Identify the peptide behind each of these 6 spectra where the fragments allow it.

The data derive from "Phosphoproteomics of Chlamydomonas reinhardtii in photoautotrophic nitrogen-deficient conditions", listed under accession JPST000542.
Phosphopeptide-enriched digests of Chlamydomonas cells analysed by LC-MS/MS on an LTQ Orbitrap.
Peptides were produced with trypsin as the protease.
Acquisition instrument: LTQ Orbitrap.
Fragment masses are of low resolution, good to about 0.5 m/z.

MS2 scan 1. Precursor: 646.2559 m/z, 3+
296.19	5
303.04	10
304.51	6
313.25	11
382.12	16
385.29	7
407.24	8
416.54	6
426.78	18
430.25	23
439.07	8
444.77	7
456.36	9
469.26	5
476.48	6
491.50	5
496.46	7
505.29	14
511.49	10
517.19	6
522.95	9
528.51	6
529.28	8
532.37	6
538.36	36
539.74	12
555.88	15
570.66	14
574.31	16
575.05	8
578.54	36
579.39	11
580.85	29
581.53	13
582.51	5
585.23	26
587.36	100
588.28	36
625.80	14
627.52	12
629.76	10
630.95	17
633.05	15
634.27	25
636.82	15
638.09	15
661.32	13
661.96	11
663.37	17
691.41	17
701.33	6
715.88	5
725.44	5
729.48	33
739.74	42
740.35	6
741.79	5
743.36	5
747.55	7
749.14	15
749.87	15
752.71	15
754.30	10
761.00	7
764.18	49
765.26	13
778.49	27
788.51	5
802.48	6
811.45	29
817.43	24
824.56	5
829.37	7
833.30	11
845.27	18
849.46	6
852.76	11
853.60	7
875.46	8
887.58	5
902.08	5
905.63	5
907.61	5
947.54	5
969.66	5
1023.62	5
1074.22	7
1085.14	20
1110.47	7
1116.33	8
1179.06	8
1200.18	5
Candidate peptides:
* AM[Oxidation]YGPLDS[Phospho]PGPS[Phospho]ASGTPR, probable
Modifications: oxidation on M2, phosphorylation on S8 and phosphorylation on S12
Error: -0.8 ppm
Share of listed intensity explained: 33%
Cleavages seen: 7 of 17
Measured neutral mass: 1935.746 Da
Peak labels: b_3 382.12 | y_8^2 426.78 | y_4 430.25 | b_4 439.07 | y_5 517.19 | y_11-H3PO4^2 538.36 | y_11^2 587.36 | y_6 588.28 | b_13-H3PO4^2 661.96 | y_15-H3PO4^2 729.48 | y_14^2 749.87 | b_14^2 or y_8-H3PO4 754.30 | b_7 764.18 | b_7 isotope 765.26 | y_15^2 778.49 | b_8-H3PO4 or b_16^2 833.30

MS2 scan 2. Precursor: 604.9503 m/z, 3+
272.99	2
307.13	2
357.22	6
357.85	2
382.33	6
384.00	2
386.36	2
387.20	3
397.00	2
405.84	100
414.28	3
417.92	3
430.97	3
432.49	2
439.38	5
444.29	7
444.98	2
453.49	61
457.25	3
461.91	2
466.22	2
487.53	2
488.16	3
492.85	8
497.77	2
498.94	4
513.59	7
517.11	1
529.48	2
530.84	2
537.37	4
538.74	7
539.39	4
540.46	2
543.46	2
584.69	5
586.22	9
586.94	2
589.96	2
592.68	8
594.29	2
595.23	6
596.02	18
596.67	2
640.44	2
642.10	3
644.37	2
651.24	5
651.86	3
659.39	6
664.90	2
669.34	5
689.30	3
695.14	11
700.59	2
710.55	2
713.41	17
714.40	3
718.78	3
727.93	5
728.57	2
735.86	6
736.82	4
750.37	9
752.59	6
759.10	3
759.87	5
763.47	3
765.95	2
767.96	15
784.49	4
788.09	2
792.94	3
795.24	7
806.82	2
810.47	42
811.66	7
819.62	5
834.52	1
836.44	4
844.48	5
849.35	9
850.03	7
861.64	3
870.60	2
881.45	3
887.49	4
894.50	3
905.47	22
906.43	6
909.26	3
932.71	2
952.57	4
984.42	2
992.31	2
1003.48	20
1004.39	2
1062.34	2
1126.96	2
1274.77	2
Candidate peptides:
* AS[Phospho]AGGAGHATAAPPEVAAAR, secure
Modifications: phosphorylation on S2
Error: -1.4 ppm
Share of listed intensity explained: 50%
Cleavages seen: 7 of 19
Measured neutral mass: 1811.829 Da
Peak labels: b_10-H3PO4^2 382.33 | y_8^2 405.84 | b_11-H3PO4^2 417.92 | b_12-H3PO4^2 453.49 | b_8 689.30 | y_15^2 695.14 | y_7 or b_16^2 713.41 | y_17^2 752.59 | b_18^2 784.49 | y_8 810.47 | y_8 isotope 811.66 | y_9 881.45 | b_12-H3PO4 905.47 | b_12-H3PO4 isotope 906.43 | y_10 952.57 | b_12 1003.48 | b_12 isotope 1004.39

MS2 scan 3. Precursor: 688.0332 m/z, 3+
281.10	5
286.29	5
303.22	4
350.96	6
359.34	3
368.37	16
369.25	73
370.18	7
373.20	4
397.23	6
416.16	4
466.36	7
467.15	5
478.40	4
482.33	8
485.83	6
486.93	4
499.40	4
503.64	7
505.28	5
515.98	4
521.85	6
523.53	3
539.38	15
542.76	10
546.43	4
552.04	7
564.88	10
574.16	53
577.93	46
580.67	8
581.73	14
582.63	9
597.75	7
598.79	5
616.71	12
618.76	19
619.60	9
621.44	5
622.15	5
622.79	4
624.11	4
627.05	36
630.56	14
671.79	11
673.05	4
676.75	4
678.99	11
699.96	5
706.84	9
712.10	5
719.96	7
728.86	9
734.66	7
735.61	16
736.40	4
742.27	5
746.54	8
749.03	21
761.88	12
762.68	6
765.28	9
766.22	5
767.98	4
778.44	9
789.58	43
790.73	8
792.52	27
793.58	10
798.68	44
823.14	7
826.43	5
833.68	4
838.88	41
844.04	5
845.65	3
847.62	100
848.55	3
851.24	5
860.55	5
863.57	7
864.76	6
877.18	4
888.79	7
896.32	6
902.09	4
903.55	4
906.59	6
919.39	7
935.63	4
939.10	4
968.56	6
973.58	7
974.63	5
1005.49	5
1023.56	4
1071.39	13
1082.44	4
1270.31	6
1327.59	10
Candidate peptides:
* TSIHAGT[Phospho]PVIAAAGPVGLPPR, uncertain
* T[Phospho]SIHAGTPVIAAAGPVGLPPR, outside chance
* TS[Phospho]IHAGTPVIAAAGPVGLPPR, outside chance
Same sequence; the site is what is uncertain.
Measured neutral mass: 2061.078 Da
Peak labels (best match): y_7^2 368.37 | y_3 369.25 | y_3 isotope 370.18 | y_4 482.33 | b_11-H3PO4^2 515.98 | y_5 539.38 | b_11^2 564.88 | y_6-NH3 621.44 | b_13-H2O^2 627.05 | y_7 735.61 | y_8 792.52 | y_8 isotope 793.58 | b_18-H3PO4^2 798.68 | b_18^2 847.62 | y_9 863.57 | b_14 1327.59

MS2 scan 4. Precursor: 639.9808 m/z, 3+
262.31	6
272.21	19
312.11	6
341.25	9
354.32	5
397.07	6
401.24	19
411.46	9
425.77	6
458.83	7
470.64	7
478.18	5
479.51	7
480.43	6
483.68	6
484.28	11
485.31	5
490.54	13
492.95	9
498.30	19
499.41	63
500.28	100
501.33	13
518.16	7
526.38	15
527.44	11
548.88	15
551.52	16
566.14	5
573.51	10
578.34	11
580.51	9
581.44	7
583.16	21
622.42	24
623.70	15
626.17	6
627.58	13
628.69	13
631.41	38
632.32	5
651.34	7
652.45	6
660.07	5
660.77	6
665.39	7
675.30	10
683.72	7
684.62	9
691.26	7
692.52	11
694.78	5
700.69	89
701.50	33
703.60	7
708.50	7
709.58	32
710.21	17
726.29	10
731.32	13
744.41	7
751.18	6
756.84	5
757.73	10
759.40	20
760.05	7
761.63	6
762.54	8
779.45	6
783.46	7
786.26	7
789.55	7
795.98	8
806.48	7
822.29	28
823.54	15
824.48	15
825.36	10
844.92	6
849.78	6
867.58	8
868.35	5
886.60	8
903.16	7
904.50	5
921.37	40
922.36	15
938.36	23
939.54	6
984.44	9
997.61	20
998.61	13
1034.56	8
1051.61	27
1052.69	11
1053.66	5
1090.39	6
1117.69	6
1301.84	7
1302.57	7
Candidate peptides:
* QT[Phospho]LDVANVPVDSVVEPR, secure
Modifications: phosphorylation on T2
Error: -2.0 ppm
Share of listed intensity explained: 40%
Cleavages seen: 5 of 16
Measured neutral mass: 1916.921 Da
Peak labels: y_2 272.21 | y_3 401.24 | y_9^2 499.41 | y_4 500.28 | y_4 isotope 501.33 | y_10^2 548.88 | b_12-H2O^2 651.34 | b_13-H2O^2 700.69 | b_13^2 709.58 | b_14^2 759.40 | y_7-H2O 783.46 | y_15-H2O^2 795.98 | b_7 822.29 | b_16-H3PO4^2 or b_8-H3PO4 823.54 | b_8 921.37 | b_8 isotope 922.36 | y_9 997.61 | y_9 isotope 998.61 | b_12-NH3 1302.57

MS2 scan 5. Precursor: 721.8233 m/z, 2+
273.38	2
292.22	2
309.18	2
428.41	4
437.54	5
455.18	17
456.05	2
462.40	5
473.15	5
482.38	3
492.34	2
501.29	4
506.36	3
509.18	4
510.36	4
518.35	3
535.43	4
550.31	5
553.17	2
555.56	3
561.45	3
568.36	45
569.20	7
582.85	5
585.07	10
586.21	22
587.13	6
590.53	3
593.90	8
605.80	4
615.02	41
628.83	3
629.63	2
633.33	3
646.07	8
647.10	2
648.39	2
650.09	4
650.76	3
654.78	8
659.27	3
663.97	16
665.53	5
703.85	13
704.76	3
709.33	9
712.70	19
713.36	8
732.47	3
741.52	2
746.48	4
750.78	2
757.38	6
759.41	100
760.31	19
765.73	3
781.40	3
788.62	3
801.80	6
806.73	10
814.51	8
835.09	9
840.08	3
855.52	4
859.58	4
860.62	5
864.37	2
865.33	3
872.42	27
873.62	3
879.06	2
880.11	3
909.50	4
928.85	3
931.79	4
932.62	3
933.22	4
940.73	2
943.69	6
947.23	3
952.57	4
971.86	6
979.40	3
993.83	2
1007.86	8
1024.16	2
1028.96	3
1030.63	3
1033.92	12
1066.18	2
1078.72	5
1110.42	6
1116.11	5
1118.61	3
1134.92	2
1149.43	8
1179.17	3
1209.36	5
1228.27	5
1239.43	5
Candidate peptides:
* ASSS[Phospho]SALPSLEEGK, uncertain
* ASS[Phospho]SSALPSLEEGK, outside chance
* ASSSS[Phospho]ALPSLEEGK, outside chance
* AS[Phospho]SSSALPSLEEGK, outside chance
Same sequence; the site is what is uncertain.
Measured neutral mass: 1441.632 Da
Peak labels (best match): b_6-H3PO4 473.15 | b_6-H2O 553.17 | b_7-H3PO4 586.21 | b_7-H3PO4 isotope 587.13 | precursor-H2O^2 712.70 | y_7 759.41 | y_7 isotope 760.31 | b_8 781.40 | y_8 872.42 | y_8 isotope 873.62 | y_10 1030.63 | b_11 1110.42 | b_12 1239.43

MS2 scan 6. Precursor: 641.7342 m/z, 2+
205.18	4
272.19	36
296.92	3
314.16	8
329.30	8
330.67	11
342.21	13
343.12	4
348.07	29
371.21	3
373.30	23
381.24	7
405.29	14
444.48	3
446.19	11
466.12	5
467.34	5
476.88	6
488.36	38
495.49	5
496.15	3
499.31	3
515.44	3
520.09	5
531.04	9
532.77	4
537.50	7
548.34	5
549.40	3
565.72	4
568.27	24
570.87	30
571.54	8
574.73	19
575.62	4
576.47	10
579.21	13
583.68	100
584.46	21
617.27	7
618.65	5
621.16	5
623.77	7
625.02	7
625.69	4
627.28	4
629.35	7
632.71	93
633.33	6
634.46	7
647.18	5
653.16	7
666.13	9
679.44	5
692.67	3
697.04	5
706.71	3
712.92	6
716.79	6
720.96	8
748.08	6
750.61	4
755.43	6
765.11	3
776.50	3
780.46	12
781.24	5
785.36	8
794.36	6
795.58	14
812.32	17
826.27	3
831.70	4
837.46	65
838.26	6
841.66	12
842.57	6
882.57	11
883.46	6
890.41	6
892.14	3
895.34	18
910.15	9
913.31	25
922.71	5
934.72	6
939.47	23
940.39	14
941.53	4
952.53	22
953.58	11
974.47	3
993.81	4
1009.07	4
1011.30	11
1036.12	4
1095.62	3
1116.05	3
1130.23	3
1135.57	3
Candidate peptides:
* S[Phospho]YDGYEDTPR, secure
Modifications: phosphorylation on S1
Error: -1.0 ppm
Share of listed intensity explained: 38%
Cleavages seen: 6 of 9
Measured neutral mass: 1281.454 Da
Peak labels: y_2 272.19 | b_2-NH3 314.16 | b_3-H3PO4 348.07 | y_3 373.30 | b_4-H3PO4 405.29 | b_3 446.19 | y_4 488.36 | b_5-H3PO4 568.27 | precursor-H2O^2 632.71 | y_6 780.46 | b_7-H3PO4 812.32 | y_7 837.46 | y_8 952.53 | y_8 isotope 953.58 | b_8 1011.30